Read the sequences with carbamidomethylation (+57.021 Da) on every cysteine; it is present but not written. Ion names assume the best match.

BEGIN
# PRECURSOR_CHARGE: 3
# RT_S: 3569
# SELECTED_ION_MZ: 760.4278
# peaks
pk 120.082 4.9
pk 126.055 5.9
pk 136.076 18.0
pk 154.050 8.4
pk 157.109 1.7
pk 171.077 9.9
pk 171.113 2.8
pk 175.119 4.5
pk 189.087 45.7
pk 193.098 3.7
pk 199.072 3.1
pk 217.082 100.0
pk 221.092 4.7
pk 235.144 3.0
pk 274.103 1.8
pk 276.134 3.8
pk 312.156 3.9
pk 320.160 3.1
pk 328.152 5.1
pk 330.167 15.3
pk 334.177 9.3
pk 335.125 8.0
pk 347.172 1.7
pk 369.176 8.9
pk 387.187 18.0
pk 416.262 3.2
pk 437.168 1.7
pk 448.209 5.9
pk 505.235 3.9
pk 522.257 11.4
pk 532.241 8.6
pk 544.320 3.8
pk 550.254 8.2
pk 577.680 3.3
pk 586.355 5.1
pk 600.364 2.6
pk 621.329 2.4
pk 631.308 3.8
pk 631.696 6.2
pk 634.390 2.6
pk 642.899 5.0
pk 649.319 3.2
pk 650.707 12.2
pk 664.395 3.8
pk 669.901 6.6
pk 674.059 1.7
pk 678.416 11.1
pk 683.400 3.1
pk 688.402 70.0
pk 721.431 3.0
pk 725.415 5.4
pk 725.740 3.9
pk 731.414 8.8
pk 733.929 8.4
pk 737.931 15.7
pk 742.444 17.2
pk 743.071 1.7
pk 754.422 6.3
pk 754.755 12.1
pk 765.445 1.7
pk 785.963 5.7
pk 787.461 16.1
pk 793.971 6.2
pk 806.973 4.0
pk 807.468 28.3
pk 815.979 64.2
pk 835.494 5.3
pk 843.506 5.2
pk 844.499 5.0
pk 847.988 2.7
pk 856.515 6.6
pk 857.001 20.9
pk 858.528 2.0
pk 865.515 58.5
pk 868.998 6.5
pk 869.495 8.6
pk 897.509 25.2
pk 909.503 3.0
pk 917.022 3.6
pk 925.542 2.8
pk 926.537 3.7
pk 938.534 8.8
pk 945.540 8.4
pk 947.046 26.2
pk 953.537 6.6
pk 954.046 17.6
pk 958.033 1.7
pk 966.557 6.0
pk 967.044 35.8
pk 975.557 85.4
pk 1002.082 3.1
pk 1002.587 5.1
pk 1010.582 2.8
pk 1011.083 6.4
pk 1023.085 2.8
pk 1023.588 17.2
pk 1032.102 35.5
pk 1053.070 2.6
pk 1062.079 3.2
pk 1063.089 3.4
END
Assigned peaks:
175.119,y1
416.262,y4
856.515,y7
586.355,y10^2+
642.899,y11^2+
678.416,y12^2+
742.444,y13^2+
815.979,y14^2+
865.515,y15^2+
947.046,y16^2+
975.557,y17^2+
650.707,y17^3+
1032.102,y18^2+
688.402,y18^3+
731.414,y19^3+
217.082,b2
330.167,b3
387.187,b4
550.254,b5
649.319,b6
1053.070,b19^2+
157.109,y1-H2O
683.400,y6-NH3
634.390,y11-NH3^2+
669.901,y12-NH3^2+
733.929,y13-NH3^2+
806.973,y14-H2O^2+
807.468,y14-NH3^2+
857.001,y15-NH3^2+
938.534,y16-NH3^2+
966.557,y17-H2O^2+
967.044,y17-NH3^2+
1023.085,y18-H2O^2+
1023.588,y18-NH3^2+
199.072,b2-H2O
312.156,b3-H2O
369.176,b4-H2O
532.241,b5-H2O
631.308,b6-H2O
189.087,a2
522.257,a5
621.329,a6
754.422,prec-H2O^3+
754.755,prec-NH3^3+
171.113,int. LG
193.098,int. GY-CO
221.092,int. GY
276.134,int. FQ
320.160,int. GYV
334.177,int. LGY
347.172,int. FQA
120.082,F immonium
136.076,Y immonium
Candidate sequences: {"SELGYVFQAITLTRQRLAGR": "99%"}
PTMs: none
Elemental formula: C101H167N31O29
Error: +3.1 ppm
Intensity explained: 76%
Backbone bonds with an ion: 13 of 19
Protein match: Uroporphyrinogen decarboxylase (UROD, P06132)
Protein positions: 129-148
Protein's organism: Homo sapiens
Neutral mass: 2278.262 Da
Order taken from the database: T11-T13, R14-R16, L17-G19

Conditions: The biological material was derived from Homo sapiens. Note that fragmentation was by HCD.